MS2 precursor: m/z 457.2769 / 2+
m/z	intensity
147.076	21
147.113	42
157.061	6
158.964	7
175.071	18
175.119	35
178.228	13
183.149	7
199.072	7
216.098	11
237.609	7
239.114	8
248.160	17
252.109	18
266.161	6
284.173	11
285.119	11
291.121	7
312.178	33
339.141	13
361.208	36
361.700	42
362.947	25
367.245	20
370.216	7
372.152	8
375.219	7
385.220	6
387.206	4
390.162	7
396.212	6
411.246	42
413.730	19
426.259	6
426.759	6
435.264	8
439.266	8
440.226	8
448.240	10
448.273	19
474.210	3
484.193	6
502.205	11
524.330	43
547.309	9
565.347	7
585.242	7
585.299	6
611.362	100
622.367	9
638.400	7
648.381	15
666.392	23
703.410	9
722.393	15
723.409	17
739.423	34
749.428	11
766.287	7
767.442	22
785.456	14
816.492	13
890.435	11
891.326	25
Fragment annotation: 147.113 = y1 +K, 248.160 = y2 +T, 547.309 = y5 +PTT, 703.410 = y6 +R, 816.492 = y7 +L, 367.245 = b3 +PLR, 565.347 = b5 +PT, 666.392 = b6 +T, 767.442 = b7 +T, 648.381 = b6-H2O, 749.428 = b7-H2O, 375.219 = b7-H2O++, 183.149 = a2, 638.400 = a6, 448.273 = prec-H2O++
Possible sequences:
  PLRPTTTK, probability 99%
Modified residues: none | Elemental formula: C40H72N12O12 | Theoretical neutral mass: 912.5393 Da | Mass error: -0.0 ppm | Explained intensity: 22% | Bond coverage: 6 of 7 | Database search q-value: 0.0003 | From protein: Probable helicase senataxin (Setx, A2AKX3) | Position in protein: 1571-1578 | Organism: Mus musculus | Precursor neutral mass: 912.539 Da

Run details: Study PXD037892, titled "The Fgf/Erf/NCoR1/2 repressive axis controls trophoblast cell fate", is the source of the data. Derived from Mus musculus. Sample details: strain: TSGFP trophoblast stem cell line; material: trophoblast stem cells; genotype: Tbl1x-3xFlag overexpression; treatment: PD0325901; dose: 3 µM; extract: anti-FLAG co-immunoprecipitation of nuclear extract, on-bead digest; method: Orbitrap Fusion Lumos. The peptides result from digestion with trypsin. MS/MS fragmentation: HCD.